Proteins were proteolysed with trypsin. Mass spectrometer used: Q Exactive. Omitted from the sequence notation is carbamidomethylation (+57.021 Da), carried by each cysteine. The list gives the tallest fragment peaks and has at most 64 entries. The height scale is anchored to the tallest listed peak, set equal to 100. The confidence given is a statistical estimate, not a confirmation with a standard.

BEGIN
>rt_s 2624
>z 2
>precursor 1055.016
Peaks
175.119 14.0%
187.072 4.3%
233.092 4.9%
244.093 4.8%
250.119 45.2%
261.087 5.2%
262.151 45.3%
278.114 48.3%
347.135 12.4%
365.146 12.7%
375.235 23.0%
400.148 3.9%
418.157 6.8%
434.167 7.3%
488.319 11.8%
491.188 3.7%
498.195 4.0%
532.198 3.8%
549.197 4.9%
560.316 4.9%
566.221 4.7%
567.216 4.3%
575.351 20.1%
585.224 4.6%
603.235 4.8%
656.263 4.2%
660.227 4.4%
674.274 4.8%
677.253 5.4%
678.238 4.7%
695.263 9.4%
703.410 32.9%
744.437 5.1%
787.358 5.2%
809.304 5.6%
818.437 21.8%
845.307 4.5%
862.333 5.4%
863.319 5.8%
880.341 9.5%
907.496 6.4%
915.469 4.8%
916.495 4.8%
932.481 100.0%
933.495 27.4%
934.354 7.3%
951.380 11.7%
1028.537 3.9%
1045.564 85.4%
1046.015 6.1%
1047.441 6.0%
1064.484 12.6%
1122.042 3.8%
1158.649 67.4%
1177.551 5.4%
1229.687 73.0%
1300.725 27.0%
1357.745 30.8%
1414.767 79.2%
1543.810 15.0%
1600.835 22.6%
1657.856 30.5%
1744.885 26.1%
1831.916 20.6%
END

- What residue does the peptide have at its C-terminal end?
  Residue: arginine (R).

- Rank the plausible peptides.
  NYSSGGEGGAALINDQSLISR (confident, 99%)

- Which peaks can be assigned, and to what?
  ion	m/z
y1	175.119
GE internal	187.072
DQ internal	244.093
a2	250.119
b2-NH3	261.087
y2	262.151
b2	278.114
b3-H2O	347.135
b3	365.146
y3	375.235
b4-H2O	434.167
y4	488.319
b5-H2O	491.188
b6-NH3	549.197
b6	566.221
y5	575.351
b7-H2O	677.253
b7-NH3	678.238
b7	695.263
y6	703.410
b9	809.304
y7	818.437
b10-H2O	862.333
b10-NH3	863.319
b10	880.341
y8	932.481
y8 isotope	933.495
b11-NH3	934.354
b11	951.380
y9-NH3	1028.537
y9	1045.564
prec-H2O^2	1046.015
b12-NH3	1047.441
y10	1158.649
b13	1177.551
y11	1229.687
y12	1300.725
y13	1357.745
y14	1414.767
y15	1543.810
y16	1600.835
y17	1657.856
y18	1744.885
y19	1831.916